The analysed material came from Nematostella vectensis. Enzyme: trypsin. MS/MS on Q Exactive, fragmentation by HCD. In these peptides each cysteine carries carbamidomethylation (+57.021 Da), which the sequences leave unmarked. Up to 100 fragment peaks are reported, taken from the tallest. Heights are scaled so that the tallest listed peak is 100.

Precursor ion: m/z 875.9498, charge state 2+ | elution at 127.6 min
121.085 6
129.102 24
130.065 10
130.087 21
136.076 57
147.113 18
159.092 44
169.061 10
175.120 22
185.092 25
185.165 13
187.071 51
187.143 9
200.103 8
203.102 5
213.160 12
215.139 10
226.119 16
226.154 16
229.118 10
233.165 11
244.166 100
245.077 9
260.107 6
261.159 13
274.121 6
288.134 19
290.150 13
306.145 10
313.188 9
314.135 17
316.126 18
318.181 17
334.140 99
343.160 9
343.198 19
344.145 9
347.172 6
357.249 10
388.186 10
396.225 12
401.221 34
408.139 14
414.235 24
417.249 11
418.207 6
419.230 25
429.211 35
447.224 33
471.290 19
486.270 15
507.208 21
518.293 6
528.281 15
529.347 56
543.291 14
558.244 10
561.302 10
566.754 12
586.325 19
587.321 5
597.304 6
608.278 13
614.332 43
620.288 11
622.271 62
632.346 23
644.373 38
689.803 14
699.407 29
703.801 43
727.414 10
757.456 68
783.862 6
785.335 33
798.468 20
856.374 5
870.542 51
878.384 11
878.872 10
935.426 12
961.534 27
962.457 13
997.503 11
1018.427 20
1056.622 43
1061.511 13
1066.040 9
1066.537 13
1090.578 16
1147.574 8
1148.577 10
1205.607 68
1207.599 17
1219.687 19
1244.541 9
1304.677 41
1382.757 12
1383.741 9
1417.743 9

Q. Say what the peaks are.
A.
- y1-18, 129.102
- y1-17, 130.087
- imm(Y), 136.076
- y1, 147.113
- b2-18, 169.061
- b2, 187.071
- y2-18, 226.154
- y2, 244.166
- a3, 306.145
- b3-18, 316.126
- int(GFL), 318.181
- b3, 334.140
- int(LDN), 343.160
- int(VDE), 344.145
- y3, 357.249
- int(DEY), 408.139
- int(GFLV), 417.249
- a4, 419.230
- b4-18, 429.211
- b4, 447.224
- y4, 471.290
- int(VDEY), 507.208
- b5-18, 528.281
- y5, 586.325
- y6, 699.407
- y7, 798.468
- y8, 961.534
- y9, 1090.578
- b10-18, 1147.574
- b10-18 iso1, 1148.577
- y10, 1205.607
- y11, 1304.677
- y12, 1417.743

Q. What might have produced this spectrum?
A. EGFLVDEYVLDNIPK
Reliability: 99%

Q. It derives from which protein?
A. WASH complex subunit strumpellin (NEMVEDRAFT_v1g105068, A7S567), residues 347 to 361.

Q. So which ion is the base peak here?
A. Assignment for m/z 244.166: y2, i.e. the last 2 residues (PK), charge 1+.